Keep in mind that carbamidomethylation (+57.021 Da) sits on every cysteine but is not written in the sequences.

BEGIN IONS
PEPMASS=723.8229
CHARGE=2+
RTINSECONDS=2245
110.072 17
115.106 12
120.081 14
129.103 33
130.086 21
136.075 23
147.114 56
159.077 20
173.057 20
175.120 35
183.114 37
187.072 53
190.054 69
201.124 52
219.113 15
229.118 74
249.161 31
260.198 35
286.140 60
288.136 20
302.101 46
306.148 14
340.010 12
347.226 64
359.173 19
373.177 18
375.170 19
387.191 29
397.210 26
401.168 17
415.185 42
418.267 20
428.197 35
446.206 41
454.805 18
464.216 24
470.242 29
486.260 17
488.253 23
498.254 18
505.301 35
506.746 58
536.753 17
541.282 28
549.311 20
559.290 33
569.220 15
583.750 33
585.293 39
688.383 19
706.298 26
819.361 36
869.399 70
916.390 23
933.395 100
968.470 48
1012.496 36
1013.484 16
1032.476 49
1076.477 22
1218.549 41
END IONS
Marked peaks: {"y1 +K": 147.114, "y3 +SY": 397.210, "y4 +T": 498.254, "y5 +S": 585.293, "y7 +SM[+15.9949]": 819.361, "y8 +N": 933.395, "y9 +V": 1032.476, "y11 +GE": 1218.549, "b2 +LD": 229.118, "b3 +G": 286.140, "b4 +E": 415.185, "y1-H2O": 129.103, "y1-NH3": 130.086, "y7-H2O^2": 401.168, "y8-CH4SO": 869.399, "y8-NH3": 916.390, "y9-CH4SO": 968.470, "a2": 201.124, "a4": 387.191, "internal-DGE": 302.101, "Imm-Y": 136.075}
Peptide matches:
1. LDGEVNSM[+15.9949]STSYK [confident]
Mods: oxidation on M8
Calculated mass: 1445.6344 Da
Backbone bonds with an ion: 9 of 12
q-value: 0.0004
From protein: Ankyrin repeat and KH domain containing 1 (Ankhd1, E9PUR0)
Organism: Mus musculus
Observed mass: 1445.631 Da
Stretches of unproven order: L1-D2, S7-M8, S11-Y12

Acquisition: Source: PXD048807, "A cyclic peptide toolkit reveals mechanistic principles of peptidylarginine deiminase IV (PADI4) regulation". The sample derives from Mus musculus. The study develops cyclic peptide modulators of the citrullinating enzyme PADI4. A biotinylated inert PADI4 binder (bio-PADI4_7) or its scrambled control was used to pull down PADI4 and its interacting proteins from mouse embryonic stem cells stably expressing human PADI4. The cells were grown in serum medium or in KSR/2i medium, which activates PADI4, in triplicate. Sample details: strain: E14 mouse embryonic stem cells; material: cell lysate; genotype: stable expression of human PADI4; extract: cyclic peptide pull-down. Protein digestion was performed with trypsin. Instrument = Q Exactive; fragmentation = HCD.